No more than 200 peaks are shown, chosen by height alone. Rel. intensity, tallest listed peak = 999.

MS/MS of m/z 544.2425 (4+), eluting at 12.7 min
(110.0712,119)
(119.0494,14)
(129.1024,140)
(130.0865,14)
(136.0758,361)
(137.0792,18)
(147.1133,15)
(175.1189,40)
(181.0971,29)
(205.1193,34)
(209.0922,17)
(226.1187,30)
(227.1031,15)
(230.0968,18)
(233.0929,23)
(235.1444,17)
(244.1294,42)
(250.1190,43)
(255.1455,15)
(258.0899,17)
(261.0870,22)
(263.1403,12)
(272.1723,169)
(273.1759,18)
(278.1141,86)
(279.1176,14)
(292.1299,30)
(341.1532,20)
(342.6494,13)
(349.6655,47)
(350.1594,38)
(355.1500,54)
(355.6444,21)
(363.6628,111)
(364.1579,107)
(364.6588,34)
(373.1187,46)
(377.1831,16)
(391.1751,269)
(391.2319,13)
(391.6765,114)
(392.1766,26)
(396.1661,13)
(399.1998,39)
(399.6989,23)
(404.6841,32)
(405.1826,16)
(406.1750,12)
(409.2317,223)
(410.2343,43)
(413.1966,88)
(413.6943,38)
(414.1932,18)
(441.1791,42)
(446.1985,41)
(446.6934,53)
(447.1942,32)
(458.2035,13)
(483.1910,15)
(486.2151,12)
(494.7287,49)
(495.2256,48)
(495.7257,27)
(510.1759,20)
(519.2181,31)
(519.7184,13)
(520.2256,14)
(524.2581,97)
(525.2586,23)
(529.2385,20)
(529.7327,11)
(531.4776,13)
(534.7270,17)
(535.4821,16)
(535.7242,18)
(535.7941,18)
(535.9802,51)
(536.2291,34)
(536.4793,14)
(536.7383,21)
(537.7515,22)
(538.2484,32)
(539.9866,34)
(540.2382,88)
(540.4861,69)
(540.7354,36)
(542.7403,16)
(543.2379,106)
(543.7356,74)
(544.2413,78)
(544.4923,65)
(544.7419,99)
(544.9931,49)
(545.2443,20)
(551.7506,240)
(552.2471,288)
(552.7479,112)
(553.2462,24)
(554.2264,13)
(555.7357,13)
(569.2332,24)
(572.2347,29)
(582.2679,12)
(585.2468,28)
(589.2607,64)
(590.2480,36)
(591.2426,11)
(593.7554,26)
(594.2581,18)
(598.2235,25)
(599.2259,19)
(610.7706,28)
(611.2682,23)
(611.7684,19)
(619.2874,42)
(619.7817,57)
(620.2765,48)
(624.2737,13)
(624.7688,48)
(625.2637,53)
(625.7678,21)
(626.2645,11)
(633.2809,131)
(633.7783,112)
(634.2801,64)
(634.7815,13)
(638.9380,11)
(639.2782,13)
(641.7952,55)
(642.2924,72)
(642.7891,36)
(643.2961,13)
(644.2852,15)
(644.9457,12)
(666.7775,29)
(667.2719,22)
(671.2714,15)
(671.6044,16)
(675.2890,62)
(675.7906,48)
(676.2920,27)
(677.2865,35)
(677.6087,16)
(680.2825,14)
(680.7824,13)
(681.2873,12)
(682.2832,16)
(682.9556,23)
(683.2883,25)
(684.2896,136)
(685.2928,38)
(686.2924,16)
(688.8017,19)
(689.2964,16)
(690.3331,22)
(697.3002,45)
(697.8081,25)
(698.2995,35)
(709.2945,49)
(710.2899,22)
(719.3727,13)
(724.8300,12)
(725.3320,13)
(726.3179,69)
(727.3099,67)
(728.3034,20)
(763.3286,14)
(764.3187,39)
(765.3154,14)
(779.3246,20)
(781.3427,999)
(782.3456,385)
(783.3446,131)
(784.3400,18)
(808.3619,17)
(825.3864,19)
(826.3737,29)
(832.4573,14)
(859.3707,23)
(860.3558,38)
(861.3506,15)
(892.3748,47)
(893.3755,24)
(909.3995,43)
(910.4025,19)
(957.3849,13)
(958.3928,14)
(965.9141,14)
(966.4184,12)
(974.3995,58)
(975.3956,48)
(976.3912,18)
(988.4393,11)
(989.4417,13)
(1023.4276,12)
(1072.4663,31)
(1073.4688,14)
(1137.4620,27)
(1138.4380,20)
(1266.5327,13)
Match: KDGSSNHVYNYQPC[Carbamidomethyl]DHPR (confidence 99%)
Elemental formula: C91H132N30O31S | Monoisotopic mass: 2172.9395 Da | Matched intensity: 70% | Cleavages seen: 14 of 17 | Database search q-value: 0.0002
Assigned peaks: 110.0712 is Imm-H | 136.0758 is Imm-Y | 137.0792 is Imm-Y M+1 | 175.1189 is y1 | 205.1193 is y3²⁺ | 226.1187 is b2-H2O | 227.1031 is b2-NH3 | 230.0968 is int PC[Carbamidomethyl]-CO | 235.1444 is int VY-CO | 244.1294 is b2 | 250.1190 is int YN-CO | 255.1455 is y2-NH3 | 258.0899 is int PC[Carbamidomethyl] | 263.1403 is int VY | 272.1723 is y2 | 273.1759 is y2 M+1 | 278.1141 is int YN | 279.1176 is int YN M+1 | 292.1299 is int YQ | 342.6494 is y5²⁺ | 355.1500 is b7-NH3²⁺ | 363.6628 is b7²⁺ | 373.1187 is int PC[Carbamidomethyl]D | 377.1831 is int VYN | 391.1751 is y6²⁺ | 391.6765 is y6²⁺ M+1 | 392.1766 is y6²⁺ M+2 | 404.6841 is b8-NH3²⁺ | 405.1826 is b8-NH3²⁺ M+1 | 406.1750 is int NYQ | 409.2317 is y3 | 410.2343 is y3 M+1 | 413.1966 is b8²⁺ | 413.6943 is b8²⁺ M+1 | 414.1932 is b8²⁺ M+2 | 441.1791 is int YNY | 446.1985 is y7-H2O²⁺ | 446.6934 is y7-NH3²⁺ | 447.1942 is y7-NH3²⁺ M+1 | 486.2151 is b9-NH3²⁺ | 494.7287 is b9²⁺ | 495.2256 is b9²⁺ M+1 | 495.7257 is b9²⁺ M+2 | 510.1759 is int PC[Carbamidomethyl]DH | 524.2581 is y4 | 525.2586 is y4 M+1 | 529.2385 is y12³⁺ | 536.7383 is y8²⁺ | 539.9866 is prec-NH3⁴⁺ | 544.2413 is prec⁴⁺ | 544.4923 is prec⁴⁺ M+1 | 544.7419 is prec⁴⁺ M+2 | 544.9931 is prec⁴⁺ M+3 | 551.7506 is b10²⁺ | 552.2471 is b10²⁺ M+1 | 552.7479 is b10²⁺ M+2 | 553.2462 is b10²⁺ M+3 | 569.2332 is int YNYQ | 572.2347 is b6-NH3 | 585.2468 is y9-NH3²⁺ | 589.2607 is b6 | 593.7554 is y9²⁺ | 594.2581 is y9²⁺ M+1 | 624.2737 is b11-H2O²⁺ | 624.7688 is b11-NH3²⁺ | 633.2809 is b11²⁺ | 633.7783 is b11²⁺ M+1 | 634.2801 is b11²⁺ M+2 | 634.7815 is b11²⁺ M+3 | 644.2852 is y16³⁺ | 666.7775 is y10-NH3²⁺ | 675.2890 is y10²⁺ | 675.7906 is y10²⁺ M+1 | 676.2920 is y10²⁺ M+2 | 684.2896 is y5 | 685.2928 is y5 M+1 | 686.2924 is y5 M+2 | 688.8017 is b12-NH3²⁺ | 709.2945 is b7-NH3 | 724.8300 is y11²⁺ | 725.3320 is y11²⁺ M+1 | 726.3179 is b7 | 763.3286 is y6-H2O | 764.3187 is y6-NH3 | 765.3154 is y6-NH3 M+1 | 781.3427 is y6 | 782.3456 is y6 M+1 | 783.3446 is y6 M+2 | 808.3619 is b8-NH3 | 825.3864 is b8 | 892.3748 is y7-NH3 | 893.3755 is y7-NH3 M+1 | 909.3995 is y7 | 910.4025 is y7 M+1 | 965.9141 is y16²⁺ | 966.4184 is y16²⁺ M+1 | 1023.4276 is y17²⁺ | 1072.4663 is y8 | 1073.4688 is y8 M+1

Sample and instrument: The material is from Homo sapiens. Recorded for this sample: strain: RPMI8226; material: myeloma cell line immunoprecipitate; genotype: transfected with HA-EZH2 plasmid; treatment: anti-HA immunoprecipitation (bait HA-EZH2); extract: anti-HA immunoprecipitate, SDS-PAGE gel band, trypsin digest. For digestion, trypsin was used. Instrument used: LTQ Orbitrap. Fragmentation used: HCD.